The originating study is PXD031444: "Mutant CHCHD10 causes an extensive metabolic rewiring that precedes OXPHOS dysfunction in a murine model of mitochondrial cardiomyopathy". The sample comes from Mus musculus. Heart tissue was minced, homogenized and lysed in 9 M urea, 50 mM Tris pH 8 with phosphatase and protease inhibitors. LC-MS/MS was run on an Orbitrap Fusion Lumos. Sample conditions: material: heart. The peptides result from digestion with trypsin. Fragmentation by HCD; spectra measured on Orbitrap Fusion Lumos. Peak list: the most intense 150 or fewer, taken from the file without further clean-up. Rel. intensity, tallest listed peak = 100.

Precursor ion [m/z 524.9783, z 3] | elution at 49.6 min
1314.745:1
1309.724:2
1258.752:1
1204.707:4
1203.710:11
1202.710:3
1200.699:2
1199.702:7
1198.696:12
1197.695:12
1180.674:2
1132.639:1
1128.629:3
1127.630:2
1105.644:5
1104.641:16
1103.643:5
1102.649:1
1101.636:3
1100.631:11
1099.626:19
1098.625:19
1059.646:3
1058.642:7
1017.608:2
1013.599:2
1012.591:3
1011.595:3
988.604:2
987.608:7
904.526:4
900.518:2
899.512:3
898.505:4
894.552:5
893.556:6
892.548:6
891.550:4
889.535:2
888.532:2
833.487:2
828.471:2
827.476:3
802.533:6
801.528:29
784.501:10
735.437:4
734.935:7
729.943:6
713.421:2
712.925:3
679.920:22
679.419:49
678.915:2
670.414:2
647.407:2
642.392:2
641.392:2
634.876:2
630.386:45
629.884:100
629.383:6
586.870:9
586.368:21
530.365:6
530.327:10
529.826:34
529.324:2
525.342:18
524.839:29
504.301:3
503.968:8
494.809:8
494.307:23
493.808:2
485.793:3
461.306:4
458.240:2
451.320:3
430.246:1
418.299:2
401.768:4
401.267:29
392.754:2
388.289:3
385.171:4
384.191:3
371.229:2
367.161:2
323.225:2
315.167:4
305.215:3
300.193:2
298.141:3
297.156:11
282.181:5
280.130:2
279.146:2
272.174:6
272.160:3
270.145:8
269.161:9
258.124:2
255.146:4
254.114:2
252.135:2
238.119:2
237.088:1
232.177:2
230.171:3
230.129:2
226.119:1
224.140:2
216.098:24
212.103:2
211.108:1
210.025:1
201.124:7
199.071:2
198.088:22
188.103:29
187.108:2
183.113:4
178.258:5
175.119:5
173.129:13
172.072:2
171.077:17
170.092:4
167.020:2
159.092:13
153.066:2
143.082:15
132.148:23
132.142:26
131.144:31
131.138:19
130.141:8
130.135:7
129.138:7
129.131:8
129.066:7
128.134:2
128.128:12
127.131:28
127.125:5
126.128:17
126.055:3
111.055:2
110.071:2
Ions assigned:
y1+ +R 175.12
y2+ +P 272.17
y4+ +PK(tmtpro) 801.53
y4++ 401.27
y5+ +W 987.61
y5++ 494.31
y6+ +A 1058.64
y6++ 529.83
y7++ +L 586.37
y8+ +S 1258.75
y8++ 629.88
y9++ +V 679.42
y10++ +T 729.94
b2+ +NT 216.10
b3+ +V 315.17
y2-NH3+ 255.15
y4-NH3+ 784.50
y4-NH3++ 392.75
y5-NH3++ 485.79
y9-H2O++ 670.41
b2-H2O+ 198.09
b2-NH3+ 199.07
b3-H2O+ 297.16
b3-NH3+ 298.14
b4-H2O+ 384.19
b4-NH3+ 385.17
a2+ 188.10
TV-CO internal 173.13
TV-H2O internal 183.11
VS internal 187.11
TV internal 201.12
AW-CO internal 230.13
AW internal 258.12
SLA internal 272.16
VSL-H2O internal 282.18
VSL internal 300.19
VSLA internal 371.23
SLAW internal 458.24
PK(tmtpro) internal 530.37
imm(W) 159.09
whole tag 305.22
reporter ion 126.13
reporter ion 127.13
reporter ion 127.13
reporter ion 128.13
reporter ion 128.13
reporter ion 129.13
reporter ion 129.14
reporter ion 130.14
reporter ion 130.14
reporter ion 131.14
reporter ion 131.14
reporter ion 132.14
reporter ion 132.15
y4++ iso1 401.77
y5++ iso1 494.81
y6++ iso1 530.33
y7++ iso1 586.87
y8++ iso1 630.39
y9++ iso1 679.92
y4+ iso1 802.53
y5+ iso1 988.60
y6+ iso1 1059.65
Top candidate: NTVSLAWPK(tmtpro)PR, probability 99%
Modified residues: a TMTpro tag on K9
Formula: C66[13C]7H118N18[15N]2O18
Theoretical neutral mass: 1571.9109 Da
Bond coverage: 9 of 10
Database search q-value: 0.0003
From protein: Titin (Ttn, A2ASS6)
Residues: 22768-22778
Protein's organism: Mus musculus
Stretches of unproven order: P8-K9